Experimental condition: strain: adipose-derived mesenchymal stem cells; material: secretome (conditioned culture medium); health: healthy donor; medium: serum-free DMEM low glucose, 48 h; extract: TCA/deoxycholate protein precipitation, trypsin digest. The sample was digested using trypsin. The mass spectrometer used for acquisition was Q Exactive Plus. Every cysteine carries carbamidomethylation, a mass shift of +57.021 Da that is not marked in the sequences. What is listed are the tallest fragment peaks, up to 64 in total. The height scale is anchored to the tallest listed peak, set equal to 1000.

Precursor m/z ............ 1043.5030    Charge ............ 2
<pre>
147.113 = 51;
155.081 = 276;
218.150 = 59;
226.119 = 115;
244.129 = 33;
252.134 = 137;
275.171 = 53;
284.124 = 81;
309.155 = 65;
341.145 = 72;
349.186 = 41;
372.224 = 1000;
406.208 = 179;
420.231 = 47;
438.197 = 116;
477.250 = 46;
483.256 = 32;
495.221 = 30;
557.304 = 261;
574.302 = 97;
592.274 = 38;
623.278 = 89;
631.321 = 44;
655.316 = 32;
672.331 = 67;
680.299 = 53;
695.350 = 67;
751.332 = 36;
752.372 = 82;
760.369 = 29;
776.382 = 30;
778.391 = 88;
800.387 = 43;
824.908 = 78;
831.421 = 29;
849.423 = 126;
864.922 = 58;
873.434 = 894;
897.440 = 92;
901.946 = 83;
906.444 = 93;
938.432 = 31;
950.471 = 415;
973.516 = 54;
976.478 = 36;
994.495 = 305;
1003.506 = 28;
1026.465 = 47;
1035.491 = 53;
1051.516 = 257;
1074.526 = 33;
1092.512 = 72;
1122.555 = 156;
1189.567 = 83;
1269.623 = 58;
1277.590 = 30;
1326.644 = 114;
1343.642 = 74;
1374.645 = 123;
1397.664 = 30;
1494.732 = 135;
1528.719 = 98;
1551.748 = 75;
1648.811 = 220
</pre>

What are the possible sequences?
#1 GEPGPPGPAGFAGPPGADGQPGAK 99%

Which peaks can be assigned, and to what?
147.113: y1 | 155.081: internal PG | 218.150: y2 | 226.119: internal QP | 252.134: internal PGP | 275.171: y3 | 284.124: b3 | 309.155: internal GPPG | 341.145: b4 | 349.186: internal PGPP | 372.224: y4 | 406.208: internal PGPPG | 438.197: b5 | 483.256: y5-NH3 | 495.221: internal PPGADG | 557.304: y6 | 592.274: b7 | 672.331: y7 | 760.369: b9 | 776.382: y18^2 | 800.387: y9 | 824.908: y19^2 | 864.922: y20-NH3^2 | 873.434: y20^2 | 897.440: y10 | 901.946: y21^2 | 950.471: y22^2 | 976.478: y11-H2O | 994.495: y11 | 1035.491: b12 | 1051.516: y12 | 1092.512: b13 | 1122.555: y13 | 1189.567: b14 | 1269.623: y14 | 1326.644: y15 | 1343.642: b16 | 1494.732: y17 | 1551.748: y18 | 1648.811: y19

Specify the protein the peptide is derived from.
Collagen alpha-1(I) chain (COL1A1, Q9XSJ7), residues 799 to 822; it is shared, with other genes numbering 2.

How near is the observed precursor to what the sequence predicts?
The calculated m/z equals 1043.5031; accordingly, the error equals -0.1 ppm.

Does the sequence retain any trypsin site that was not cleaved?
None.

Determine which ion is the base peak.
That peak, m/z 372.224, is y4: the last 4 residues (PGAK), charge 1+.